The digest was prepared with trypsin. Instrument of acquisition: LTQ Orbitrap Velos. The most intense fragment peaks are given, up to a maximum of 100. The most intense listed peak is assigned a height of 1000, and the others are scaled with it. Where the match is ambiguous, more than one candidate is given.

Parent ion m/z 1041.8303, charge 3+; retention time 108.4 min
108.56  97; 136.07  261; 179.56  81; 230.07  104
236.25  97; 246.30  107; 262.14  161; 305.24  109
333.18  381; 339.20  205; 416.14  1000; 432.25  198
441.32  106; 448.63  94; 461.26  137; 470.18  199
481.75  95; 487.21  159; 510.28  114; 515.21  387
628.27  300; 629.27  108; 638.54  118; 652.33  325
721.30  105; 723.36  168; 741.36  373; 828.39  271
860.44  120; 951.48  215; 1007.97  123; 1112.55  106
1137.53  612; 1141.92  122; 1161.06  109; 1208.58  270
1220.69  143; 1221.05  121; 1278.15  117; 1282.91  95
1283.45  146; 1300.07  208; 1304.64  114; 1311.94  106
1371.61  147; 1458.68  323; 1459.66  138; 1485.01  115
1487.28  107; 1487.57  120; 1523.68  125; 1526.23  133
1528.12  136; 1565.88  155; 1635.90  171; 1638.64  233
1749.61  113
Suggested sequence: DANDVPIQC(cam)EISPLISYAGEGLEGYVADK
Estimated probability: 0.90
Elemental formula: C136H211N33O49S | Monoisotopic mass: 3122.4754 Da | Intensity explained: 49% | Bonds covered: 10 of 28 | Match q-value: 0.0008 | Neutral mass: 3122.469 Da | Stretches of unproven order: D1-D4, P6-I15, S16-Y17, G19-E20, G21-E23, G24-Y25, D28-K29
What each peak is:
136.07: imm(Y)
262.14: y(2)
333.18: y(3)
339.20: internal PIQ
416.14: b(4)
432.25: y(4)
487.21: a(5)
515.21: b(5)
628.27: internal PIQC(cam)E
652.33: y(6)
741.36: internal PIQC(cam)EI
951.48: y(9)
1137.53: y(11)
1208.58: y(12)
1458.68: y(14)